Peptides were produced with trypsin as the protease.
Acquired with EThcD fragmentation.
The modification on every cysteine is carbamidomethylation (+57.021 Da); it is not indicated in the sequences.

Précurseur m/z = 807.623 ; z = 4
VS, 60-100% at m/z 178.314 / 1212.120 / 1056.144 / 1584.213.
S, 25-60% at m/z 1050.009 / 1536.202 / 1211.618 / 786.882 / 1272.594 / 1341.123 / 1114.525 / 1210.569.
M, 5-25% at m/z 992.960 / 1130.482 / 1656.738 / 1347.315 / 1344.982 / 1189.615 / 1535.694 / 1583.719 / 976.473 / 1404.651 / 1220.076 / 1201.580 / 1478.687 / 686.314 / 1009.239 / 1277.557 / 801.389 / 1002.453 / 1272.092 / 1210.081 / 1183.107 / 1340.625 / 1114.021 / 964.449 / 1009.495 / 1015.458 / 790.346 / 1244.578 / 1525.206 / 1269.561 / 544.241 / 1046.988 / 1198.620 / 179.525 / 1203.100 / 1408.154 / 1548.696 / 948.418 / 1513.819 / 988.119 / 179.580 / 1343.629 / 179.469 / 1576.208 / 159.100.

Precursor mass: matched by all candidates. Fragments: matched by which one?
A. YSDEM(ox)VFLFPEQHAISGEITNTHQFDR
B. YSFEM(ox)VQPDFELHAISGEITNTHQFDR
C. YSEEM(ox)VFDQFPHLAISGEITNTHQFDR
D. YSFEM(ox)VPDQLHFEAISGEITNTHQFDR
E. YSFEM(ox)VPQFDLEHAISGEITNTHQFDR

The answer is B.

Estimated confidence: 0.99
Marked peaks: z1 159.100, c4 544.241, z5 686.314, z14++ 786.882, c6 790.346, c16++ 964.449, z17++ 976.473, c17++ 992.960, z8 1002.453, c8 1015.458, z18++ 1050.009, c19++ 1114.021, y9-NH3 1114.525, c9 1130.482, z21++ 1220.076, z10 1244.578, c22++ 1272.092, c22++ 13C 1272.594, c10 1277.557, c23++ 1340.625, c23++ 13C 1341.123, y12 1404.651, c26++ 1535.694, c26++ 13C 1536.202, c13 1656.738